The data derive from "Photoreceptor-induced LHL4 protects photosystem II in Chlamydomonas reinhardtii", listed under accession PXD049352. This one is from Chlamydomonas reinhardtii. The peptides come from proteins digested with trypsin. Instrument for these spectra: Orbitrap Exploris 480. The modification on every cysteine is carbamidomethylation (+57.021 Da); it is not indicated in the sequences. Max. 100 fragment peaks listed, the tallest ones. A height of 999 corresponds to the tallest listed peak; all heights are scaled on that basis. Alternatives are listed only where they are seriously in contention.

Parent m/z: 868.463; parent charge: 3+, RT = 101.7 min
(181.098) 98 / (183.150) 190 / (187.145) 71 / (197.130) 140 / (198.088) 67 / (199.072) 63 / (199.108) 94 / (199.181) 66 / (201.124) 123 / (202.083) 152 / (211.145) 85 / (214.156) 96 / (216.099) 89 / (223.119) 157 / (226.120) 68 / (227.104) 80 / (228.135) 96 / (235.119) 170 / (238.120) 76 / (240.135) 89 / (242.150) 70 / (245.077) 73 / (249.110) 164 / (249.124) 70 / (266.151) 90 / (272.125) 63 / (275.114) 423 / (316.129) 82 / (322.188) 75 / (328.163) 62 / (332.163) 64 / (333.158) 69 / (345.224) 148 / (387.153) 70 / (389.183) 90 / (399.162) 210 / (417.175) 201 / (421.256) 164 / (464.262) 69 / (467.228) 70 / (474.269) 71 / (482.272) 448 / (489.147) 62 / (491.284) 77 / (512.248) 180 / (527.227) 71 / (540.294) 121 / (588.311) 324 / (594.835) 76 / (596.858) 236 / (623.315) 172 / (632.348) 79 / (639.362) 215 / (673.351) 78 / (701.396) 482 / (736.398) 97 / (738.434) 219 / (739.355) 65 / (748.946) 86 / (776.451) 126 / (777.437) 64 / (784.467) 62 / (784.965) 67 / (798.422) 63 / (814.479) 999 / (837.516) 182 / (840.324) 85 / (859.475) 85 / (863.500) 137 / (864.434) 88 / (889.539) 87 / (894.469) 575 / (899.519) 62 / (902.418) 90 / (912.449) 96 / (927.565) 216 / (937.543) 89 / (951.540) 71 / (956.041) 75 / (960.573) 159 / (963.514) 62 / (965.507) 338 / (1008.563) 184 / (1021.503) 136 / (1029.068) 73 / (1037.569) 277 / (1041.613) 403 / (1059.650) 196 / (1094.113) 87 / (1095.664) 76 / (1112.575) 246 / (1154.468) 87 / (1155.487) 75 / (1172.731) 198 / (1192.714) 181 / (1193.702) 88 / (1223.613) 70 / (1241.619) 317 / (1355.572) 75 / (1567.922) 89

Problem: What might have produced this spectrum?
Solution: AALHFVVVGGGPTGVEFAGTLSDFVR - high, 99%

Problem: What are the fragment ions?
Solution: 322.188 is internal ALH; 421.256 is y3; 540.294 is b5; 594.835 is b13-18(2+); 623.315 is y5; 632.348 is b14(2+); 639.362 is b6; 736.398 is y6; 738.434 is b7; 894.469 is y8; 951.540 is b10; 965.507 is y9; 1008.563 is b11; 1112.575 is y10; 1223.613 is y11-18; 1241.619 is y11

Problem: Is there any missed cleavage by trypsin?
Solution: Count: 0.

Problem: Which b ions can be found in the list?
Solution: b5, b6, b7, b10, b11 and b14.